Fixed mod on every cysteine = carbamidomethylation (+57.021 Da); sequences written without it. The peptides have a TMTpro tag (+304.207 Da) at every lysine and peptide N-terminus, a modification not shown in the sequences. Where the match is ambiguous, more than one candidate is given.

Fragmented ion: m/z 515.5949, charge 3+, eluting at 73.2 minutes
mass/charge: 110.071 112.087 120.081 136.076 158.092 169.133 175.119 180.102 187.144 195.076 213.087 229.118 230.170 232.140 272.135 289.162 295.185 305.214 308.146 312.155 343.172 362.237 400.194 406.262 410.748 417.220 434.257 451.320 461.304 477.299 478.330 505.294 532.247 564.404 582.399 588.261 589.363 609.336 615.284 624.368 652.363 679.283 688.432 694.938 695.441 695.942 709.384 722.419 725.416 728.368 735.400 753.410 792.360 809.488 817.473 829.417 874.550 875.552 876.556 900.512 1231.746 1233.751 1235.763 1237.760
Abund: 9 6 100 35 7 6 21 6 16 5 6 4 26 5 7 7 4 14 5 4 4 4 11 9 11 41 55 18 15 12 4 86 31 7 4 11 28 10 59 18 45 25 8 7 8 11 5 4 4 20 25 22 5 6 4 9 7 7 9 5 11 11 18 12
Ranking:
- EAFTIM(+15.99)DQNR, probability 90%
- EAFTLM(+15.99)DQNR, probability 5%
These differ only by I and L, which have the same mass.
Formula: C59[13C]7H106N16[15N]2O22S | Residues whose order the peaks leave open: none
Fragment assignments (top candidate):
immonium F	120.081
b2+	505.294
y5-CH4SO+	615.284
b1+	434.257
b3+	652.363
y3+	417.220
y4+	532.247
b4-H2O+	735.400
y5+	679.283
b4+	753.410
y1+	175.119
y6-CH4SO+	728.368
a3+	624.368
cleaved tag	305.214
a2+	477.299
y3-NH3+	400.194
y7-CH4SO+	829.417
a1+	406.262
y2-NH3+	272.135
y1-NH3+	158.092
y2+	289.162
immonium R-NH3	112.087
y6+	792.360
a4+	725.416

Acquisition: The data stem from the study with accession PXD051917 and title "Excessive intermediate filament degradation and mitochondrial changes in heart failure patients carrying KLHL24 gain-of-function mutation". The analysed material came from Homo sapiens. Digested with trypsin. Acquisition: HCD on Orbitrap Exploris 480.